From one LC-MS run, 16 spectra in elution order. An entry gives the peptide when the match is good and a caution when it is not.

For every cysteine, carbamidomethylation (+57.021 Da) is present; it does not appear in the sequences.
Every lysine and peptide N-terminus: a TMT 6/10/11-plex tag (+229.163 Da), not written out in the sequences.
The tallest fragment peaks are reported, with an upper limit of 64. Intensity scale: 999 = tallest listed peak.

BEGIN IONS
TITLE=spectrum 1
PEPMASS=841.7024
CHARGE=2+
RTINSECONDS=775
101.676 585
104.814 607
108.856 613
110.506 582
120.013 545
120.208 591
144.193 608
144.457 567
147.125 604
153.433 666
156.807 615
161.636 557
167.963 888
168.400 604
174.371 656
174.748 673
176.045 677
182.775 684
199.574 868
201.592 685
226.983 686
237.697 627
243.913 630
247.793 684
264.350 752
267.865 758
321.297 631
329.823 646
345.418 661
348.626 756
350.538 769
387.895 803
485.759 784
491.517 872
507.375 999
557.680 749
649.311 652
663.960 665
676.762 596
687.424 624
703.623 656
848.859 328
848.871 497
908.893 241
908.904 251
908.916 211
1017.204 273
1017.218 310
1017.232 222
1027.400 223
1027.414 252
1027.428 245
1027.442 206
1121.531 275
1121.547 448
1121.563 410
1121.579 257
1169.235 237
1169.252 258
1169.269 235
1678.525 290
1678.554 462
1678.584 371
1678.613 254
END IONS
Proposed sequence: none found

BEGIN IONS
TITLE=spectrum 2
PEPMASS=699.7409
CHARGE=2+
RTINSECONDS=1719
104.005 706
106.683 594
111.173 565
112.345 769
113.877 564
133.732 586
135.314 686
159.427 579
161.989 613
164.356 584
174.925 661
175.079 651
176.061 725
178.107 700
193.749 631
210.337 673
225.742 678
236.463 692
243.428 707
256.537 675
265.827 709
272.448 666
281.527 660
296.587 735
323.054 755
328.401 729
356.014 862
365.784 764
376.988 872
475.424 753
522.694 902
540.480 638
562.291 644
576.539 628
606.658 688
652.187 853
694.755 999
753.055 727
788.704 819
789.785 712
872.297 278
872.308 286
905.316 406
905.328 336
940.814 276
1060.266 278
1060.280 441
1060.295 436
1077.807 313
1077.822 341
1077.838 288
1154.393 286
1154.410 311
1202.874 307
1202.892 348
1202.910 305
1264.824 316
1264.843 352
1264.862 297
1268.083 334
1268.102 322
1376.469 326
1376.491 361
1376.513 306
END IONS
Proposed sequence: no peptide assigned

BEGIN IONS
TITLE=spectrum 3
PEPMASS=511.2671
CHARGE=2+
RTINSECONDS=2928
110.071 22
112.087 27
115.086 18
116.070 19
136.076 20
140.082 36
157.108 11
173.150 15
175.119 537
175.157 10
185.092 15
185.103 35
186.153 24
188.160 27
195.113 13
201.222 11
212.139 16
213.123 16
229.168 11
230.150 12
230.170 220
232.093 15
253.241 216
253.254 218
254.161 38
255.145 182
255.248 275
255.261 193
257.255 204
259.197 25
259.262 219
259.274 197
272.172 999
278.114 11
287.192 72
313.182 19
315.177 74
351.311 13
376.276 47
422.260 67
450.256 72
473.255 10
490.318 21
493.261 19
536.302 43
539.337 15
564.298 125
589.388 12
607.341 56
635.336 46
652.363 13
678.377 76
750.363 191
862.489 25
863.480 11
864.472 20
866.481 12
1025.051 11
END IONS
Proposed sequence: GYNADPR, probability 80%
Ion assignments:
y1: 175.119
y2: 272.172
b1: 287.192
b2: 450.256
b3: 564.298
b4: 635.336
b5: 750.363
y1-H2O: 157.108
y2-H2O: 254.161
y2-NH3: 255.145
a1: 259.197
a2: 422.260
a3: 536.302
a4: 607.341
YN internal: 278.114
immonium R-NH3: 112.087
immonium Y: 136.076
whole tag: 230.170

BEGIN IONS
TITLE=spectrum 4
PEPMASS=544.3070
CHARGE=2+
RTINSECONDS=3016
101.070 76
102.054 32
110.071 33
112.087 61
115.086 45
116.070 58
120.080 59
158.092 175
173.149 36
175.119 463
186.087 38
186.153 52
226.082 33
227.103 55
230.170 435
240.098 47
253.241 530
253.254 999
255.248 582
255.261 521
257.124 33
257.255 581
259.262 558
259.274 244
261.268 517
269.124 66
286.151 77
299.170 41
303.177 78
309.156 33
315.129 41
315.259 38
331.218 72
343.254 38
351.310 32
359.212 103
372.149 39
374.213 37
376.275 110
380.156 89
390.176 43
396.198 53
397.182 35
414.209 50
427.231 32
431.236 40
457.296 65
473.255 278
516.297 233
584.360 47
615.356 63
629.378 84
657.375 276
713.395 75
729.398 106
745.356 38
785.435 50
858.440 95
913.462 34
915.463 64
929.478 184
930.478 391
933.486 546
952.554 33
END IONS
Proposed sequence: ENALQQR, probability 55%
Ion assignments:
y1: 175.119
y2: 303.177
y3: 431.236
y5: 615.356
y6: 729.398
b1: 359.212
b2: 473.255
b4: 657.375
b5: 785.435
y1-NH3: 158.092
y2-NH3: 286.151
y3-NH3: 414.209
a1: 331.218
a3: 516.297
a4: 629.378
NAL internal: 299.170
NALQ internal: 427.231
immonium Q: 101.070
immonium E: 102.054
immonium R-NH3: 112.087
whole tag: 230.170

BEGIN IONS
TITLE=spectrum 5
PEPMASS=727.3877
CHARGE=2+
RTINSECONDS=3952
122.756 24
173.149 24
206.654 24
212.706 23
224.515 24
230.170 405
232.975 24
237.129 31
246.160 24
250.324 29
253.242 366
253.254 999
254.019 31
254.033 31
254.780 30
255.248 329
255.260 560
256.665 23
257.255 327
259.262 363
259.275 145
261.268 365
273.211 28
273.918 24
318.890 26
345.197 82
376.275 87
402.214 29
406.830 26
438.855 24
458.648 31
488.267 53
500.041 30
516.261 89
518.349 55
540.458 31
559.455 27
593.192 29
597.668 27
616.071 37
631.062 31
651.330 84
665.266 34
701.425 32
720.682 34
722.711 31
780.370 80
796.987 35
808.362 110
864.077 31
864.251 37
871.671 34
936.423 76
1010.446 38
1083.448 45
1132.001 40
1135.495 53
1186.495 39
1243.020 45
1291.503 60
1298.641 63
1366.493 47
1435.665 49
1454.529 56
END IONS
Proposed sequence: DGNYEQAAK, probability 50%
Ion assignments:
y1: 376.275
y3: 518.349
b1: 345.197
b2: 402.214
b3: 516.261
b5: 808.362
b6: 936.423
a3: 488.267
a5: 780.370
whole tag: 230.170

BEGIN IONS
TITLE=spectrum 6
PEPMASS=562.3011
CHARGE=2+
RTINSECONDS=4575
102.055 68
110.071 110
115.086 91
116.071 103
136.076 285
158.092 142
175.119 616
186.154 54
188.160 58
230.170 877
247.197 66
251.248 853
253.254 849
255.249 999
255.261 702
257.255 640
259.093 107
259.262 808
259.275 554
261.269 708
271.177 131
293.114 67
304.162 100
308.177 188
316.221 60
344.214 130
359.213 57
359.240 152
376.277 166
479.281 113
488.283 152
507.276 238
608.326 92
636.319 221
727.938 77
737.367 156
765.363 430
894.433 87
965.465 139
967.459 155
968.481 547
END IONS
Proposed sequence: NYEEALR, probability 70%
Ion assignments:
y1: 175.119
y3: 359.240
y4: 488.283
b1: 344.214
b2: 507.276
b3: 636.319
b4: 765.363
y1-NH3: 158.092
y2-NH3: 271.177
a1: 316.221
a2: 479.281
a3: 608.326
a4: 737.367
immonium E: 102.055
immonium Y: 136.076
whole tag: 230.170

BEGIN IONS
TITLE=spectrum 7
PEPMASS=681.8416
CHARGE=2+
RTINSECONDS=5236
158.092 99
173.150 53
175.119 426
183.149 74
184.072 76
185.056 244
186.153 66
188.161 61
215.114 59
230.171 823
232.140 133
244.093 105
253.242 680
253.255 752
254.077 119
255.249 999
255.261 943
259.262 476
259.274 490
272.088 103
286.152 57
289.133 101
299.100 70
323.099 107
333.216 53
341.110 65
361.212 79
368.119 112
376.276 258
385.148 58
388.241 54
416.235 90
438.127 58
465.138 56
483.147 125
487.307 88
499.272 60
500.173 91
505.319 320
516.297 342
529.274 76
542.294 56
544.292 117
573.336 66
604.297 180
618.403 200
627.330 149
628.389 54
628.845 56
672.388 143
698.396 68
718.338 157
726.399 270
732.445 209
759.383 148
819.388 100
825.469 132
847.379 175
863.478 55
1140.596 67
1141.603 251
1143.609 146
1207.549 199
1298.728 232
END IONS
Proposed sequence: MQDNEPLMR, probability 70%
Ion assignments:
y1: 175.119
y4: 516.297
y6: 759.383
b1: 361.212
b3: 604.297
b4: 718.338
b5: 847.379
y1-NH3: 158.092
y2-NH3: 289.133
y4-NH3: 499.272
y5-H2O: 627.330
a1: 333.216
a5: 819.388
whole tag: 230.171

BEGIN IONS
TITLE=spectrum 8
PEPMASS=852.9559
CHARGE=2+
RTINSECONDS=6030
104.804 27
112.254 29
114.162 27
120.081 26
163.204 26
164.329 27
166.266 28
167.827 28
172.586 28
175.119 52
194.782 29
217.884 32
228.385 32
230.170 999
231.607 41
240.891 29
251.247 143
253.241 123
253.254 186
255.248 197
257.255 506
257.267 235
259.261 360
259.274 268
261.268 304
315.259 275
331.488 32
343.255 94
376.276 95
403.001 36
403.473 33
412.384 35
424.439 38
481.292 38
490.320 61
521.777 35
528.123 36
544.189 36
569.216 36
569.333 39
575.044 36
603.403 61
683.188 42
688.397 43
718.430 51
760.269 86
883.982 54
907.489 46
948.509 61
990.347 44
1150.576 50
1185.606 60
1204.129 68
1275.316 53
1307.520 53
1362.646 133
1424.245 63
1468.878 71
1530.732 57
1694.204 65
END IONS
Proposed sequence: IPDSDETDINK, probability 90%
Modified residues: only the fixed ones
Protein's organism: Mytilus galloprovincialis
Ion assignments:
y1: 376.276
y2: 490.320
y3: 603.403
y4: 718.430
y8: 1150.576
y10: 1362.646
b1: 343.255
a1: 315.259
whole tag: 230.170

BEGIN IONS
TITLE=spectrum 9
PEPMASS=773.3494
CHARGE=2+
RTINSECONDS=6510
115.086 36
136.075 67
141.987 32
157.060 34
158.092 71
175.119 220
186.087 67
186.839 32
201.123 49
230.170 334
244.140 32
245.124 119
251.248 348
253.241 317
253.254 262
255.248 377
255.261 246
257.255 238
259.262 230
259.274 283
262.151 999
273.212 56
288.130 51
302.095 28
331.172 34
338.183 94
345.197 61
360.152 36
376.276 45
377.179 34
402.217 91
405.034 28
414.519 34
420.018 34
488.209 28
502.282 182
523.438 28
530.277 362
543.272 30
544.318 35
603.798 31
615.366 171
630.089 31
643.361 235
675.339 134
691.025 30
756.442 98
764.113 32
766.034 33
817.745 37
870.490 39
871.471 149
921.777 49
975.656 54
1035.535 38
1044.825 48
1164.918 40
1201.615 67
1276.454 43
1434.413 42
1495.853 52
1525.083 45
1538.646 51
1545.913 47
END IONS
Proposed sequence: unassigned

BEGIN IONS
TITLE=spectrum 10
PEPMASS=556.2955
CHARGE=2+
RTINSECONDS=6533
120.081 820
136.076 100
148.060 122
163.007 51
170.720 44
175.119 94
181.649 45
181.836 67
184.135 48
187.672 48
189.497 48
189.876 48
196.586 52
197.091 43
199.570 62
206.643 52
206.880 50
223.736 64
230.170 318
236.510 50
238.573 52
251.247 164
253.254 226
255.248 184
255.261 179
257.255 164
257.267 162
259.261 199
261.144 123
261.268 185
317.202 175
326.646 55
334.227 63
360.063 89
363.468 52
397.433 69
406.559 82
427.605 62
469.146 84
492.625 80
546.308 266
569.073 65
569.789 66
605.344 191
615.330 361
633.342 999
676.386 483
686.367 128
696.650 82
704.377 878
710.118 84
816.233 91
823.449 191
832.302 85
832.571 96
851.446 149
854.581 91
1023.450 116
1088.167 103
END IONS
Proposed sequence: SQTSAFLE, probability 85%
Modified residues: only the fixed ones
Protein's organism: Mytilus galloprovincialis
Ion assignments:
y1: 148.060
y2: 261.144
b1: 317.202
b3: 546.308
b4: 633.342
b5: 704.377
b6: 851.446
b4-H2O: 615.330
b5-H2O: 686.367
a4: 605.344
a5: 676.386
a6: 823.449
immonium F: 120.081
whole tag: 230.170

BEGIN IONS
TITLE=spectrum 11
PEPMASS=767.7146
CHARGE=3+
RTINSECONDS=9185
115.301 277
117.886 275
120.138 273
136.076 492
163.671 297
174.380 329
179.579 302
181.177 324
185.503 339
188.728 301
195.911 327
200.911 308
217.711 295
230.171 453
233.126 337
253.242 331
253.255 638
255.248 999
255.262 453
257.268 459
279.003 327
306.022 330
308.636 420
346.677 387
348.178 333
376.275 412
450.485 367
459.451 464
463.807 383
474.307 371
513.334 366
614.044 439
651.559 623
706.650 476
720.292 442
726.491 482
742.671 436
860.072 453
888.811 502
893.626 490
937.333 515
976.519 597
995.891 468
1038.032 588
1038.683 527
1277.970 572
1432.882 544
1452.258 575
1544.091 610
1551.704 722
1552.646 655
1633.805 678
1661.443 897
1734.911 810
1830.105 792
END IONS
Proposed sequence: unidentified

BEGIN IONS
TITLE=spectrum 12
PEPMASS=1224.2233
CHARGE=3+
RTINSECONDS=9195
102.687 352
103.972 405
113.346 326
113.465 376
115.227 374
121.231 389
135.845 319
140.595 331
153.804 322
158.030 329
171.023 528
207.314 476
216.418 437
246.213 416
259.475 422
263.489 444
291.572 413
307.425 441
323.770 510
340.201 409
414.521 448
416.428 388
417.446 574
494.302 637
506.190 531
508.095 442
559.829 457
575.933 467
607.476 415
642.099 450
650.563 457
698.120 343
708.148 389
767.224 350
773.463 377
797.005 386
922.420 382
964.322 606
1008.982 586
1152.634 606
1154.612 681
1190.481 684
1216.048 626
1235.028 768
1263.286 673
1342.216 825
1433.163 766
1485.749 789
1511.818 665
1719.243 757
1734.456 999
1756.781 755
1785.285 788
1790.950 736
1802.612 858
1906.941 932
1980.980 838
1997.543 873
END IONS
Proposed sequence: not identified

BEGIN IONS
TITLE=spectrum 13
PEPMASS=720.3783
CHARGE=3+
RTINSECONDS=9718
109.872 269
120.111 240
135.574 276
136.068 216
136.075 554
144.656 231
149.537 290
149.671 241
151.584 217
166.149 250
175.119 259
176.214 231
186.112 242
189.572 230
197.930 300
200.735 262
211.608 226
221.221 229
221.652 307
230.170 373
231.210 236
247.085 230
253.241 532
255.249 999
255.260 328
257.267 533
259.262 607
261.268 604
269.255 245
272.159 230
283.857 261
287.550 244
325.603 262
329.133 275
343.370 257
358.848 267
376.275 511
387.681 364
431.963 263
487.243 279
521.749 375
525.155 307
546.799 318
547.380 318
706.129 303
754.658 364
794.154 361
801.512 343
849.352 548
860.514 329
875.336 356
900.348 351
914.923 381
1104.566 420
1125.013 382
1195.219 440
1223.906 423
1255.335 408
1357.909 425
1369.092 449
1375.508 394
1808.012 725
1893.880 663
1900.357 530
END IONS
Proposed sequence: unassigned

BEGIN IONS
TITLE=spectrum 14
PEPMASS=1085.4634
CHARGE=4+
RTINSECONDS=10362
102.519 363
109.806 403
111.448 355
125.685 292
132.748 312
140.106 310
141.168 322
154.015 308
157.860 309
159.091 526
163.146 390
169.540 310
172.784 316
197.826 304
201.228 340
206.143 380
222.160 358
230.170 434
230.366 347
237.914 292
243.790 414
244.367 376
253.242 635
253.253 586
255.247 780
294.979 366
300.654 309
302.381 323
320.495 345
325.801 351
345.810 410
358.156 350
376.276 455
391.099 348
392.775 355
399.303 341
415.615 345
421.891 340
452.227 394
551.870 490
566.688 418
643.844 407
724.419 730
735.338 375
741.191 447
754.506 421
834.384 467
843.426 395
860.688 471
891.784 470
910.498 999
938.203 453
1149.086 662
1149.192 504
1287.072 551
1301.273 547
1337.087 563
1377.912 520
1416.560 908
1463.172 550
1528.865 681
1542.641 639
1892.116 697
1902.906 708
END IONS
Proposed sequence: no confident match

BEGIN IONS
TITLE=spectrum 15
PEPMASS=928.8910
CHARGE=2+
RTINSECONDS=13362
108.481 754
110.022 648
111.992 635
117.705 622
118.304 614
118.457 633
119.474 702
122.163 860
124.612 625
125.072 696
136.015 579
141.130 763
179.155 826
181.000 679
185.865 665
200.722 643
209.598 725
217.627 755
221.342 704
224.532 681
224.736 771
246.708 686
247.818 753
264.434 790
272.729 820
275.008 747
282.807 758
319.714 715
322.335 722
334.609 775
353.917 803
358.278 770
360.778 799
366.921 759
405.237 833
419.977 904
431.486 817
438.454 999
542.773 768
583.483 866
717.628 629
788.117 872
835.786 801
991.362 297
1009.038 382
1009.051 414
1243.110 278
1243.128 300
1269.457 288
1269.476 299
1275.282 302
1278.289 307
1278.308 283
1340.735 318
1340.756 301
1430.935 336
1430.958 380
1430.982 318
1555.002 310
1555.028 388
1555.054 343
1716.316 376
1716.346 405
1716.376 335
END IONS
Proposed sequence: unassigned

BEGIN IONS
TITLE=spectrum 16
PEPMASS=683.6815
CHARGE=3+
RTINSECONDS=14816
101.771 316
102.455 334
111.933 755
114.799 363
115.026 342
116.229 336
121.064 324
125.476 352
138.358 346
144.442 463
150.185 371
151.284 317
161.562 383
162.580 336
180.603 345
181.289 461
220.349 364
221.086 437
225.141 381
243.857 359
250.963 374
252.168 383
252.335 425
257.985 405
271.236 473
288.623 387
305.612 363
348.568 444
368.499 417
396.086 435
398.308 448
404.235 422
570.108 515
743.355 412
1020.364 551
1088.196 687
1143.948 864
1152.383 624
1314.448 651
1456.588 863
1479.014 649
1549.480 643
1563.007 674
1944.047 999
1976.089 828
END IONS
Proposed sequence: unknown

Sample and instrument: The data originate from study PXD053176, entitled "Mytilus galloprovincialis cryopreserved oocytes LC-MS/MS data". Derived from Mytilus galloprovincialis. Conditions of this sample: material: oocytes; multiplexed conditions: seawater control, DMSO 1.5 M, ethylene glycol 1.5 M, each cryoprotectant with flash freezing or monitored slow freezing; fraction: 2. The peptides come from proteins digested with trypsin. Spectra were acquired on LTQ Orbitrap Elite.